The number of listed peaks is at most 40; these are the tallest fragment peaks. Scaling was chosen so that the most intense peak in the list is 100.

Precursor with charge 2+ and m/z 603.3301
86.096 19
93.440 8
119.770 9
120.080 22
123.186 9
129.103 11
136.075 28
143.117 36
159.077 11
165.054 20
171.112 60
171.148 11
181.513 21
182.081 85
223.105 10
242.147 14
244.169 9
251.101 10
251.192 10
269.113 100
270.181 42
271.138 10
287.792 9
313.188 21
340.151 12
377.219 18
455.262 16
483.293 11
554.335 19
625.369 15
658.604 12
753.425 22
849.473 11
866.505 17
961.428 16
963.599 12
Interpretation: AVVVNAAQLASY
How sure: confident
Precursor error: +0.4 ppm
Share of listed intensity explained: 69%
Backbone bonds with an ion: 9 of 11
Protein: Mitochondrial 2-oxoglutarate/malate carrier protein (SLC25A11, Q02978)
Position in protein: 191-202
Organism: Homo sapiens
Peptide ends: one end was not made by the enzyme
Order taken from the database: A1-V2, V4-N5
What each peak is:
- y1, 182.081
- y2, 269.113
- y3, 340.151
- b2, 171.112
- b3, 270.181
- b5, 483.293
- b6, 554.335
- b7, 625.369
- b8, 753.425
- b9, 866.505
- y2-H2O, 251.101
- b9-NH3, 849.473
- a2, 143.117
- internal AS, 159.077
- internal AAQ, 271.138
- internal VVN, 313.188
- imm. L/I, 86.096
- imm. Y, 136.075

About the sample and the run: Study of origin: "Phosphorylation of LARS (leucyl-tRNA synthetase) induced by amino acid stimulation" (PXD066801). Origin (species): Homo sapiens. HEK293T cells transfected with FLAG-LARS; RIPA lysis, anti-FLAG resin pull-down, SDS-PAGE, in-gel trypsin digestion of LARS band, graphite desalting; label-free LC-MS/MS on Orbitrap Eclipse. Experimental condition: strain: HEK293T; material: cells; genotype: overexpression of FLAG-tagged LARS; extract: anti-FLAG affinity purification, in-gel digest of LARS band. Proteins were cut into peptides with trypsin. Data were collected on Orbitrap Eclipse.